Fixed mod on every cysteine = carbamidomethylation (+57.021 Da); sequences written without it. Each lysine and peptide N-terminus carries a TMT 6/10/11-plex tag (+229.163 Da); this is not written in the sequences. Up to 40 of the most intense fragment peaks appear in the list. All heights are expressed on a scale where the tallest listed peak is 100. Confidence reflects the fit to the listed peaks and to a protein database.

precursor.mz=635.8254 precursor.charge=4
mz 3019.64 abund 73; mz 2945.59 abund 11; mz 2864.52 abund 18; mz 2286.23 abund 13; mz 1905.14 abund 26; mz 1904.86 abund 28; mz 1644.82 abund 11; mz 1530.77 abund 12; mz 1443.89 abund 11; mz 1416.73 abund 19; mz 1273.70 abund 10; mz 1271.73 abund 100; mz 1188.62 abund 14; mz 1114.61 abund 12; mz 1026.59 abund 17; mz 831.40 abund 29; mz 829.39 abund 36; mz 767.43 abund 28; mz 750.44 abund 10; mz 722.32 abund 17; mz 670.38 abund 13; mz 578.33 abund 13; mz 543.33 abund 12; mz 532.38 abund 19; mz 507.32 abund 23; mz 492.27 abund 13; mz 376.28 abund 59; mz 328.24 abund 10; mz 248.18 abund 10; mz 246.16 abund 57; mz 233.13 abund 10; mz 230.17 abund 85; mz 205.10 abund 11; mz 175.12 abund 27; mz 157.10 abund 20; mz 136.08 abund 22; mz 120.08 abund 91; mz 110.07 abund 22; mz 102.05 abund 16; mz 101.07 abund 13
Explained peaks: [(376.28, "y1 +K"), (507.32, "y2 +M"), (670.38, "y3 +Y"), (767.43, "y4 +P"), (492.27, "b2 +FD"), (1188.62, "b8"), (1416.73, "b10 +ID"), (1530.77, "b11 +N"), (1644.82, "b12 +N"), (101.07, "immonium Q"), (102.05, "immonium E"), (120.08, "immonium F"), (136.08, "immonium Y"), (230.17, "whole tag")]
Call: FDLRDPSQIDNNEPYMK
ID confidence: 99%
Other possibilities: -
PTMs: only the fixed ones | Molecular formula: C106[13C]8H176N26[15N]2O35S | Share of listed intensity explained: 41% | Bonds covered: 9 of 16 | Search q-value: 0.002 | Protein: Eukaryotic translation initiation factor 3 subunit I (EIF3I, Q13347) | Position in protein: 125-141 | Precursor neutral mass: 2539.272 Da | Order not shown by the fragments: F1-D2, L3-Q8, I9-D10

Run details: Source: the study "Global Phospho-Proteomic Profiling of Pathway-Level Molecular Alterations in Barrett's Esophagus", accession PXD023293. The sample analysed here came from Homo sapiens. Experimental condition: material: esophageal biopsy; multiplexed: Barrett's esophagus, paired adjacent normal and non-Barrett's control biopsies. Enzyme: trypsin. Mass spectrometer used: Q Exactive HF-X. The peak lists were processed by MaxQuant, which moves fragments of known charge to their 1+ m/z.